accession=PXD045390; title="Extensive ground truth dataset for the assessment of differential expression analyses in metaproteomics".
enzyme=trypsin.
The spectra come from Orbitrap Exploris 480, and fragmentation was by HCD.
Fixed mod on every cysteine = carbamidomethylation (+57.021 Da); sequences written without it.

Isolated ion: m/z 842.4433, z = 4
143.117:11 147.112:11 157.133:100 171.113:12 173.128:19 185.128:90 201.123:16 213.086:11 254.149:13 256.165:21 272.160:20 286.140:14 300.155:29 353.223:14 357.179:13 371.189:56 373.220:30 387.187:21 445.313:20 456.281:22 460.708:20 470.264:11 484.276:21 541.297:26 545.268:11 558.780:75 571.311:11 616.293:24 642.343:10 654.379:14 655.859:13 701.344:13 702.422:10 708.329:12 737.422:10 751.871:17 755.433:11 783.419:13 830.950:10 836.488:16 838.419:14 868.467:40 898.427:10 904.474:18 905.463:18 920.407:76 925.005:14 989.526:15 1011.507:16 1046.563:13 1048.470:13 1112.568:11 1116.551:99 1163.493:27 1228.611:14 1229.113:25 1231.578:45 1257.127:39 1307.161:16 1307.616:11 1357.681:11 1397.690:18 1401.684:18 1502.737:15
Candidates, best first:
1) ALADLGLTVGPSDDGKGLAITGIDPDSDAADKGIK, 0.90
PTMs: none | Theoretical neutral mass: 3365.7202 Da | Cleavages seen: 16 of 34 | Neutral mass: 3365.744 Da | Stretches of unproven order: A1-L2, P11-I20, G22-I23, P25-D26, S27-D31, K32-I34
Interpreted peaks:
m/z 147.112: y1
m/z 445.313: y4
m/z 904.474: y9
m/z 1116.551: y11
m/z 558.780: y11^2
m/z 1231.578: y12
m/z 616.293: y12^2
m/z 1401.684: y14
m/z 701.344: y14^2
m/z 1502.737: y15
m/z 751.871: y15^2
m/z 1228.611: y25^2
m/z 1257.127: y26^2
m/z 838.419: y26^3
m/z 185.128: b2
m/z 256.165: b3
m/z 371.189: b4
m/z 484.276: b5
m/z 541.297: b6
m/z 654.379: b7
m/z 755.433: b8
m/z 272.160: y5-17^2
m/z 737.422: b8-18
m/z 836.488: b9-18
m/z 157.133: a2
m/z 456.281: a5
m/z 143.117: int LG-28
m/z 171.113: int LG
m/z 173.128: int TV-28
m/z 201.123: int TV
m/z 213.086: int DP
m/z 254.149: int VGP
m/z 286.140: int DLG
m/z 300.155: int LAD
m/z 357.179: int ADLG
m/z 387.187: int TGID
m/z 1229.113: y25^2 M+1
Probable co-eluting peptide: M(ox)PAVHGAPIHIGLPASIGIENLDQPDYGDPTR, 4+, precursor 842.67. Ions: y3 373.220, y5 545.268, y6 708.329, y8 920.407, y9 1048.470, y10 1163.493